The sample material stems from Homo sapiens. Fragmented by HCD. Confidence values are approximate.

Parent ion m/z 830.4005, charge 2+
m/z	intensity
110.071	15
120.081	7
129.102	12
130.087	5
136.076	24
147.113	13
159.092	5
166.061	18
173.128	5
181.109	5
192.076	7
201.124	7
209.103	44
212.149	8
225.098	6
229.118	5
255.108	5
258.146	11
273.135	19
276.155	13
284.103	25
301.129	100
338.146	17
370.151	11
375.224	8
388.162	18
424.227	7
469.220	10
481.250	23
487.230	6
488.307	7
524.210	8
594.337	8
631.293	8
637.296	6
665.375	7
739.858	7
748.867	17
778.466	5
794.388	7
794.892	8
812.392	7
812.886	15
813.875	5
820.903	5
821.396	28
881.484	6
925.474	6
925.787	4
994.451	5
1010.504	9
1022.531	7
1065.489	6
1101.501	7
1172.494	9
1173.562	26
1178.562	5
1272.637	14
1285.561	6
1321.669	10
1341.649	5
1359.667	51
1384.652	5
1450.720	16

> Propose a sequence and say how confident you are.
YHSVYETYELVEK
Confidence in the match: 99%
Close rivals: none

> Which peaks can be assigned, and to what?
110.071 [H immonium], 129.102 [y1-H2O], 130.087 [y1-NH3], 136.076 [Y immonium], 147.113 [y1], 201.124 [internal-VE-CO], 225.098 [internal-HS], 229.118 [internal-VE], 258.146 [y2-H2O], 273.135 [a2], 276.155 [y2], 301.129 [b2], 370.151 [b3-H2O], 375.224 [y3], 388.162 [b3], 469.220 [b4-H2O], 487.230 [b4], 488.307 [y4], 739.858 [y12-H2O²⁺], 748.867 [y12²⁺], 821.396 [precursor-H2O²⁺], 1010.504 [y8], 1172.494 [b9], 1173.562 [y9], 1272.637 [y10], 1341.649 [y11-H2O], 1359.667 [y11], 1384.652 [b11]

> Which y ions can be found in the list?
y1, y2, y3, y4, y8, y9, y10, y11 and y12.

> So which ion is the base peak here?
The identity of the m/z 301.129 peak is b2: the first 2 residues (YH), charge 1+.

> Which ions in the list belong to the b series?
b2, b3, b4, b9 and b11.